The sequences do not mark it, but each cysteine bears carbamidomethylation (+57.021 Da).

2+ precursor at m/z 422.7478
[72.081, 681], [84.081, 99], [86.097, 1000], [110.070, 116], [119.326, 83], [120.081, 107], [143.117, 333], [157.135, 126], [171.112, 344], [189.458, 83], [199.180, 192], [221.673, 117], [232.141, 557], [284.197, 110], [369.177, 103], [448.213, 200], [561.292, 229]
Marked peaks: {"232.141": "y2", "448.213": "y4", "561.292": "y5", "171.112": "b2", "284.197": "b3", "143.117": "a2", "72.081": "immonium V", "86.097": "immonium L/I"}
Leading candidate: VALLTDGR (secure, 99%)
Molecular formula: C36H65N11O12 | Intensity explained: 77% | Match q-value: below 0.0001 | Species: Streptococcus pneumoniae | Order not shown by the fragments: V1-A2, T5-D6, G7-R8

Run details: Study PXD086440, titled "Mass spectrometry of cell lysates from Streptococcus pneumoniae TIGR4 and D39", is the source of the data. The study covers Streptococcus pneumoniae TIGR4 and Streptococcus pneumoniae D39. Sample conditions: strain: D39; genotype: wild type; material: cell lysate; extract: size-exclusion fractions 4-5, >10 kDa, SDS-PAGE band. Cleavage enzyme: trypsin. Data were collected on Q Exactive HF.